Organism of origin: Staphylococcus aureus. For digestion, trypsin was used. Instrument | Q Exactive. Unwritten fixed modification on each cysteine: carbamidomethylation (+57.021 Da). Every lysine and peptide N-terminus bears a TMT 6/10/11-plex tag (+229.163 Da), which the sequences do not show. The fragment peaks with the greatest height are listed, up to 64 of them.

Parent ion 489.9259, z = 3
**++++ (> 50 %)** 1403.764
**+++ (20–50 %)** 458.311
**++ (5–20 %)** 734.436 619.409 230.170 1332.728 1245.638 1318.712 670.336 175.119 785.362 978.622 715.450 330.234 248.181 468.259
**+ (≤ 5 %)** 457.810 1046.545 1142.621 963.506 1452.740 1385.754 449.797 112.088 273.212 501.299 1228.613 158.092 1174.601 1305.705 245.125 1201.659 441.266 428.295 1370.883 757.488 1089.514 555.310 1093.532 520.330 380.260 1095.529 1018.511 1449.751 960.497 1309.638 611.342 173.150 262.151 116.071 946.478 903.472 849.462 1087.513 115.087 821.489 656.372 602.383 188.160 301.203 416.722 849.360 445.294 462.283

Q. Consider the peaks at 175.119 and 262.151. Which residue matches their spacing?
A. Delta = 87.032; match: serine (S) (residue mass 87.032).

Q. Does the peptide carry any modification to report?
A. Yes, it has oxidation on M2.

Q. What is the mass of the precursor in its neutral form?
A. 1466.756 Da, which is the difference m/z − 1.00728 multiplied by 3.

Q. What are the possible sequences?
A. {"QM[+15.9949]NDDKSR": "99%"}

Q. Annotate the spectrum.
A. y1 +R at 175.12, y2 +S at 262.15, y3 +K at 619.41, y4 +D at 734.44, y5 +D at 849.46, y6 +N at 963.51, b5 at 849.36, y1-NH3 at 158.09, y2-NH3 at 245.13, y3-NH3 at 602.38, y3-H2O(2+) at 301.20, y5-NH3(2+) at 416.72, y6-NH3 at 946.48, y7-CH4SO at 1046.55, b2-CH4SO at 441.27, b3-CH4SO at 555.31, b4-CH4SO at 670.34, b5-CH4SO at 785.36, b6-CH4SO at 1142.62, a1 at 330.23, immonium R-NH3 at 112.09, whole tag at 230.17

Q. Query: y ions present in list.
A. y1, y2, y3, y4, y5 and y6.

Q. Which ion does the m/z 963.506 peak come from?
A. Identity of m/z 963.506: y6 - the last 6 residues (NDDKSR), charge 1+.